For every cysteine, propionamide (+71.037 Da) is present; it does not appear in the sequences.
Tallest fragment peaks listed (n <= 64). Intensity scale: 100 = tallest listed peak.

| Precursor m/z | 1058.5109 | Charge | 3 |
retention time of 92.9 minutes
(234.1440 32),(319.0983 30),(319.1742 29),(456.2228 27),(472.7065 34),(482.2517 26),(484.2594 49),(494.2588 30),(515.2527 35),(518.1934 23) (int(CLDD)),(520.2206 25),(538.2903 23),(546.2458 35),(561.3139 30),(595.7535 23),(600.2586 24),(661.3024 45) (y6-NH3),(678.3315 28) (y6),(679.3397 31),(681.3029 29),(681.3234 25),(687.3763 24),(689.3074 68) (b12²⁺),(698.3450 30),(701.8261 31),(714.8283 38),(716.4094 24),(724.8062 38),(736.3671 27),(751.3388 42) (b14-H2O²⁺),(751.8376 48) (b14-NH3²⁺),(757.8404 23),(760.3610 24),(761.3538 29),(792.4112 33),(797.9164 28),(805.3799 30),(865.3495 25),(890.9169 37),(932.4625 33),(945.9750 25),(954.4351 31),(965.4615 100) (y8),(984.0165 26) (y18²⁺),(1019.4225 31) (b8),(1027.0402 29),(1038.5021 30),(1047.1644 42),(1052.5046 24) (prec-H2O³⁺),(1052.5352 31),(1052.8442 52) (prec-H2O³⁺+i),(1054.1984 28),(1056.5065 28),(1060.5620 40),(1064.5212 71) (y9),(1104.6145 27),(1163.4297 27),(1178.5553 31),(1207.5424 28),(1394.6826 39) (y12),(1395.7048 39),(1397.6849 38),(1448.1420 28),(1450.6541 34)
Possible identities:
1. GQFHEYQESTIGAAFLTQTVCLDDTTVK | fairly confident
Chemical formula: C139H213N35O48S
Calculated monoisotopic mass: 3172.5023 Da
Protein: Ras-related protein Rab-5C (RAB5C, P51148)
Neutral mass: 3172.511 Da
Stretches of unproven order: G1-E8, S9-T10, I11-G12, A13-L16, T17-T19, C21-L22, D23-K28

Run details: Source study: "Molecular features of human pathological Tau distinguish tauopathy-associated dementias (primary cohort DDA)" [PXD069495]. Sample from Homo sapiens. The sample: material: cerebral cortex; clinical group: chronic traumatic encephalopathy; extract: sarkosyl-insoluble fraction. Proteolytic enzyme: trypsin. Instrument | timsTOF Pro.